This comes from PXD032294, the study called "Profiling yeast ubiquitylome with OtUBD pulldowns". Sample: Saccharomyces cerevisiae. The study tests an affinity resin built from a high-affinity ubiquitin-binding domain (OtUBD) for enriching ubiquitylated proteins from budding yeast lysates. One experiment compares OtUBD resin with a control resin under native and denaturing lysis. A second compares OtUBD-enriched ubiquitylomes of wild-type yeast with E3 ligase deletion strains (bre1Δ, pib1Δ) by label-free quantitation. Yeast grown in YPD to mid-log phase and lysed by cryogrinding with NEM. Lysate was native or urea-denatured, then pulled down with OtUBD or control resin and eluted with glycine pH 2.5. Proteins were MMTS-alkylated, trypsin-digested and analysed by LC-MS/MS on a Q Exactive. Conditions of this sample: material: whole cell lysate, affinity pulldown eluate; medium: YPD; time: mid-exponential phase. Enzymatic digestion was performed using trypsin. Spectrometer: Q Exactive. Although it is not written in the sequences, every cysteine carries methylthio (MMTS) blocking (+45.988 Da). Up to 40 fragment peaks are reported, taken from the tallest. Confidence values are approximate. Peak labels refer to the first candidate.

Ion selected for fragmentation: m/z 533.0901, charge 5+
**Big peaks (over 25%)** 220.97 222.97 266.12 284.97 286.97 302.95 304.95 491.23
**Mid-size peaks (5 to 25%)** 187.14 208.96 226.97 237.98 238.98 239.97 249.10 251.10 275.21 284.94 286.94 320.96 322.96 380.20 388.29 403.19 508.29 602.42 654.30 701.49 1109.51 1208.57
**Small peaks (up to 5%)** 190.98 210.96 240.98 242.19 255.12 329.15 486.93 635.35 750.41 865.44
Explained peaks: 275.21 [y2], 388.29 [y3], 602.42 [y5], 701.49 [y6], 266.12 [b2], 491.23 [b4], 654.30 [b5], 249.10 [b2-NH3]
Potential peptides: {"HQPQYVGLSHILEDEDVVTILKK": "probable, 90%"}
Calculated monoisotopic mass: 2660.4174 Da
Explained intensity: 20%
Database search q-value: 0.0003
Protein: Ribosome-interacting GTPase 1 (RBG1, P39729)
Organism: Saccharomyces cerevisiae
Observed mass: 2660.414 Da
Order not fixed by the main ion series: H1-Q2, P3-Q4, V6-V17, T19-I20